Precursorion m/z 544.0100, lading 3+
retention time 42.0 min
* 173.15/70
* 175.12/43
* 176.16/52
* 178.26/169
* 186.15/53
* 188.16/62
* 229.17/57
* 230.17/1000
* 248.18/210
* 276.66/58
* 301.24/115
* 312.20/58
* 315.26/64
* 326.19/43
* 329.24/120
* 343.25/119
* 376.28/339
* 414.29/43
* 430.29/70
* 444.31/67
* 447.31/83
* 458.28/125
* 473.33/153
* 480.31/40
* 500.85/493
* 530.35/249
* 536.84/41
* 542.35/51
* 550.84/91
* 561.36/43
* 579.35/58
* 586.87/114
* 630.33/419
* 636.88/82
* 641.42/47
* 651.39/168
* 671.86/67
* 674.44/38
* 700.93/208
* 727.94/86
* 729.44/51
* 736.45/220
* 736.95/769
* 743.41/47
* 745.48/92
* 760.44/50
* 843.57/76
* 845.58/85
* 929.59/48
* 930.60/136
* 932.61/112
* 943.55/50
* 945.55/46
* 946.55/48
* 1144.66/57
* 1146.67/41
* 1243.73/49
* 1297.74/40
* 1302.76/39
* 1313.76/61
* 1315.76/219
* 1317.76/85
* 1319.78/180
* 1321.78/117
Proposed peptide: [TMT6plex]-VEGDLK[TMT6plex]GPK[TMT6plex]
Estimated confidence: firm
Molecular formula: C65[13C]12H131N14[15N]3O20 | Monoisotopic mass: 1629.0070 Da | Mass error: +0.7 ppm | Explained intensity: 44% | Bonds covered: 7 of 8 | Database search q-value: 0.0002 | Order not fixed by the main ion series: G3-D4
Assignments:
* 173.15/70 unassigned
* 175.12/43 unassigned
* 176.16/52 unassigned
* 178.26/169 unassigned
* 186.15/53 unassigned
* 188.16/62 unassigned
* 229.17/57 unassigned
* 230.17/1000 intact tag
* 248.18/210 unassigned
* 276.66/58 unassigned
* 301.24/115 a1
* 312.20/58 unassigned
* 315.26/64 unassigned
* 326.19/43 unassigned
* 329.24/120 b1
* 343.25/119 unassigned
* 376.28/339 y1
* 414.29/43 unassigned
* 430.29/70 a2
* 444.31/67 y4++
* 447.31/83 unassigned
* 458.28/125 b2
* 473.33/153 y2
* 480.31/40 unassigned
* 500.85/493 y5++
* 530.35/249 y3
* 536.84/41 unassigned
* 542.35/51 unassigned
* 550.84/91 b6++
* 561.36/43 unassigned
* 579.35/58 b7++
* 586.87/114 y7++
* 630.33/419 b4
* 636.88/82 unassigned
* 641.42/47 unassigned
* 651.39/168 y8++
* 671.86/67 unassigned
* 674.44/38 unassigned
* 700.93/208 unassigned
* 727.94/86 unassigned
* 729.44/51 unassigned
* 736.45/220 unassigned
* 736.95/769 unassigned
* 743.41/47 b5
* 745.48/92 unassigned
* 760.44/50 unassigned
* 843.57/76 unassigned
* 845.58/85 unassigned
* 929.59/48 unassigned
* 930.60/136 unassigned
* 932.61/112 unassigned
* 943.55/50 unassigned
* 945.55/46 unassigned
* 946.55/48 unassigned
* 1144.66/57 unassigned
* 1146.67/41 unassigned
* 1243.73/49 unassigned
* 1297.74/40 unassigned
* 1302.76/39 unassigned
* 1313.76/61 unassigned
* 1315.76/219 unassigned
* 1317.76/85 unassigned
* 1319.78/180 unassigned
* 1321.78/117 unassigned

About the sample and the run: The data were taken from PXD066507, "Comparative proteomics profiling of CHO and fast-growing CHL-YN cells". Taxonomy: Cricetulus griseus. Conditions of this sample: tmt channels: CHO-K1-IgG cells, CHL-YN-IgG cells, lung tissue (triplicates); fraction: 12. Proteolytic enzyme: trypsin. Fragment spectra were generated by HCD and measured on Orbitrap Fusion Lumos.